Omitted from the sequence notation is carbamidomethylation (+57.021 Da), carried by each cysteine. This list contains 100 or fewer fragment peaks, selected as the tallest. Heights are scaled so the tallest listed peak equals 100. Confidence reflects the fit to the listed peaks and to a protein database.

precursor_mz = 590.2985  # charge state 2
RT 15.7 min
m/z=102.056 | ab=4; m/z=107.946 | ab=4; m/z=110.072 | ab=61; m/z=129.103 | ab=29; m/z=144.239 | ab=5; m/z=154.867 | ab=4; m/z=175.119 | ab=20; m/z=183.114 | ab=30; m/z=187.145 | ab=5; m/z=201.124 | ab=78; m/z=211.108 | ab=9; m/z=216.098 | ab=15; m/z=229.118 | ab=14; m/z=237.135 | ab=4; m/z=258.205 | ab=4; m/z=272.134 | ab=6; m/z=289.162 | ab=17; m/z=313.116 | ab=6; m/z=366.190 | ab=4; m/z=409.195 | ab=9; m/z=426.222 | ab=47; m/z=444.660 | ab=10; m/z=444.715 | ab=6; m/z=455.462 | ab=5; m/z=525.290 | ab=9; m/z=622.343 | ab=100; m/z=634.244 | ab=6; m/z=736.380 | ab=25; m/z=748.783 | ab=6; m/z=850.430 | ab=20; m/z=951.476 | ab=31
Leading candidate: EVTNNPVHNR, probability 99%
Modified residues: none | Formula: C48H78N18O17 | Precursor error: +2.7 ppm | Intensity explained: 79% | Bond coverage: 8 of 9 | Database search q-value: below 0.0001 | From protein: Oligopeptide transport system permease protein OppC (HMPREF9195_01268, A0AA87NR58) | Precursor neutral mass: 1178.582 Da
Peak assignments:
* 622.343 = y5
* 201.124 = a2
* 110.072 = H immonium
* 426.222 = y3
* 951.476 = y8
* 736.380 = y6
* 850.430 = y7
* 175.119 = y1
* 289.162 = y2
* 216.098 = internal TN
* 229.118 = b2
* 409.195 = y3-NH3
* 525.290 = y4
* 211.108 = b2-H2O
* 272.134 = y2-NH3
* 102.056 = a1
* 237.135 = internal VH

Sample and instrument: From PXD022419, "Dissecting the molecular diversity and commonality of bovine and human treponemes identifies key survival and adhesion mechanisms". Protein cleavage by trypsin. The spectra were recorded on Q Exactive.